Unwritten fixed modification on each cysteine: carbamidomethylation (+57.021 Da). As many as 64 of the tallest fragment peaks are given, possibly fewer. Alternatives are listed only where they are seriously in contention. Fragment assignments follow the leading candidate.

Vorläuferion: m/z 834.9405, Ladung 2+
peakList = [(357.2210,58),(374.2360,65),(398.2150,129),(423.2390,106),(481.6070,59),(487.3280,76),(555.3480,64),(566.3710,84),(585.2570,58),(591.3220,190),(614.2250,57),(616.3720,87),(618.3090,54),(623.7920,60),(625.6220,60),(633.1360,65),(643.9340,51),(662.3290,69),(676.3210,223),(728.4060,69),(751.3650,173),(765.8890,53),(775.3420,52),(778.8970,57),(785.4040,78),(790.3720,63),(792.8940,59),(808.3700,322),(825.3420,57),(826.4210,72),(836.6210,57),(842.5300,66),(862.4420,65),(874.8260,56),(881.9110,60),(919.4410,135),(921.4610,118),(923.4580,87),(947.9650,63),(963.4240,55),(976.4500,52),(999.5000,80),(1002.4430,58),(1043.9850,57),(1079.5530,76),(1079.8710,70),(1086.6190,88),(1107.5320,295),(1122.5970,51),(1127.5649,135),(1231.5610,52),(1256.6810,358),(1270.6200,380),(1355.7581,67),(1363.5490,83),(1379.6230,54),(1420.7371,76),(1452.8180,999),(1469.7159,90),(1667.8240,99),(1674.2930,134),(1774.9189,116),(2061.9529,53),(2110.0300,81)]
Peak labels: 374.2360 = y3, 487.3280 = y4, 591.3220 = y10-H2O^2+, 616.3720 = y5, 826.4210 = prec-NH3^2+, 842.5300 = y7, 1256.6810 = y11, 1355.7581 = y12, 1452.8180 = y13
Candidate: DTPVGNDQLLEILNK [near certain]
Molecular formula: C72H121N19O26
Calculated mass: 1667.8730 Da
Bond coverage: 7 of 14
Source protein: Periostin (POSTN, Q15063)
Residues: 632-646
Precursor neutral mass: 1667.866 Da
Cleavage: one end was not made by the enzyme

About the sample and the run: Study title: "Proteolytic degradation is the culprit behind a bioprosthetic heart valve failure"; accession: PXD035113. Species sampled: Homo sapiens. Digested with trypsin. Source instrument: maXis.